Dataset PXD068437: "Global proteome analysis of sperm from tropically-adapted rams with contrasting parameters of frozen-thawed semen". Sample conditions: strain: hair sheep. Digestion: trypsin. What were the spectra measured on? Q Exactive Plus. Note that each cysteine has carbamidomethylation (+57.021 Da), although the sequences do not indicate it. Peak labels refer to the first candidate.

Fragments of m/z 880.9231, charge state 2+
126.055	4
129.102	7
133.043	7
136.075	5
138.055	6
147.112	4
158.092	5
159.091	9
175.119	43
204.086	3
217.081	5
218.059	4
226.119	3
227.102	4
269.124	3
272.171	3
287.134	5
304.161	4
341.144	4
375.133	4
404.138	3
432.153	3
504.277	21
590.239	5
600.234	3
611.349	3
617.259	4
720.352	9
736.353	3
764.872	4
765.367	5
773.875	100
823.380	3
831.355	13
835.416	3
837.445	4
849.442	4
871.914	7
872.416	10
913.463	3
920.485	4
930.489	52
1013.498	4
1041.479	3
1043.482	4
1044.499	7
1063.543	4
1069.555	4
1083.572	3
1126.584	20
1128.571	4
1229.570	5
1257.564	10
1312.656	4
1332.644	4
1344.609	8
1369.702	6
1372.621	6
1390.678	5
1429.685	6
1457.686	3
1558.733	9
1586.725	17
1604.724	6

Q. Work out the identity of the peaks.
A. 133.043 = imm. C(cam) | 158.092 = y1-NH3 | 159.091 = imm. W | 175.119 = y1 | 217.081 = internal-SE | 218.059 = internal-CG | 287.134 = y2-NH3 | 304.161 = y2 | 375.133 = b3 | 404.138 = internal-CGW | 432.153 = b4 | 504.277 = y4 | 720.352 = y6 | 764.872 = y13-H2O^2 | 765.367 = y13-NH3^2 | 773.875 = y13^2 | 831.355 = b7 | 871.914 = precursor-H2O^2 | 872.416 = precursor-NH3^2 | 913.463 = y8-NH3 | 930.489 = y8 | 1069.555 = y9-NH3 | 1126.584 = y10-NH3 | 1229.570 = a11 | 1257.564 = b11 | 1312.656 = y11-NH3 | 1344.609 = b12 | 1429.685 = a13 | 1457.686 = b13 | 1558.733 = a14 | 1586.725 = b14

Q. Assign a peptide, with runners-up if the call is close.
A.
1. VDCGWGRPISESLER (prob. 99%)

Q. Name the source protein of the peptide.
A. Sperm acrosome associated 1 (SPACA1, A0AC11BMB8), residues 123 to 137 (not unique: other genes encoding it, 1).

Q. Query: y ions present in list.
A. y1, y2, y4, y6, y8 and y13.

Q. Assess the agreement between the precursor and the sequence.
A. The mass error is +0.3 ppm, as the calculated m/z is 880.9229.

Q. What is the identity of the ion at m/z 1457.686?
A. The peak at m/z 1457.686 belongs to b13, i.e. the first 13 residues (VDCGWGRPISESL), charge 1+.